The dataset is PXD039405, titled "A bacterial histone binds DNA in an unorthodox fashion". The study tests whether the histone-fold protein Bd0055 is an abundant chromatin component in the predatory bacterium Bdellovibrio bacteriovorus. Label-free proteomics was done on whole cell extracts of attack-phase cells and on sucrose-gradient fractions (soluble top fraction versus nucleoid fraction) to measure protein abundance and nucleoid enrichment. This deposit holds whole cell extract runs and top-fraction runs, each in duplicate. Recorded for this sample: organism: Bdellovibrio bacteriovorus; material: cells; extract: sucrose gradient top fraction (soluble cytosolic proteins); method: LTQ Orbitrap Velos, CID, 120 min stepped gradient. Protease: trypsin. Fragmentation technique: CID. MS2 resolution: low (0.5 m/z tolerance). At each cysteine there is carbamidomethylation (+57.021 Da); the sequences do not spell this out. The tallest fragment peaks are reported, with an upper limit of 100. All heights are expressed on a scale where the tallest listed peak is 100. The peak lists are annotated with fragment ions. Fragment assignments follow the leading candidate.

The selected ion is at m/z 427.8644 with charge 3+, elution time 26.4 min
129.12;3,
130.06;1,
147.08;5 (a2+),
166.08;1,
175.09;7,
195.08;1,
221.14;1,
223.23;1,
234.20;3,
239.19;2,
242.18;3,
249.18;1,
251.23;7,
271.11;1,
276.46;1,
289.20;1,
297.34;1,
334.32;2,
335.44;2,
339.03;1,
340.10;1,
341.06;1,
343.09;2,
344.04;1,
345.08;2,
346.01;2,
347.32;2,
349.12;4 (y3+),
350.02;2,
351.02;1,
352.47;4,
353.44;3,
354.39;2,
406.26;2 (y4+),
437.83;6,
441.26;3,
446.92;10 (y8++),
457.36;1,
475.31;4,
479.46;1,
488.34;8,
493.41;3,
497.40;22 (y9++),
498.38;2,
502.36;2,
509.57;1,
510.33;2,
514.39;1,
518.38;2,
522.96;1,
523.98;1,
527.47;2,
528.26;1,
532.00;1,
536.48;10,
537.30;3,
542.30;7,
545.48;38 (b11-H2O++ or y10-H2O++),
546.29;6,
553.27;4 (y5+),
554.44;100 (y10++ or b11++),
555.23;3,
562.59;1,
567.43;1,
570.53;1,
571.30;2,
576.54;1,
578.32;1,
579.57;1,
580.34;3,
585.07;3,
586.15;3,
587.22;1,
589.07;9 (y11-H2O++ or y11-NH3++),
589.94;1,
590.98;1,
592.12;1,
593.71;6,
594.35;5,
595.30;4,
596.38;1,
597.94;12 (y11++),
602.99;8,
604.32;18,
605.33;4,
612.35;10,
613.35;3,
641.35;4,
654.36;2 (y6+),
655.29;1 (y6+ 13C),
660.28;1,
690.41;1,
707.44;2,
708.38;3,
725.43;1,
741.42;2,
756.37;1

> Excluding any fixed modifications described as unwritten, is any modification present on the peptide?
Nope.

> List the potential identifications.
SSNTTHTFGSSR [secure]

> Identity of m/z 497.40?
Assignment for m/z 497.40: y9++, i.e. the last 9 residues (TTHTFGSSR), charge 2+.

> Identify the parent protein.
AgmX/PglI C-terminal domain-containing protein (Bd1476, Q6MMZ3, Bdellovibrio bacteriovorus), residues 22 to 33.

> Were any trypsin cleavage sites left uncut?
None were missed.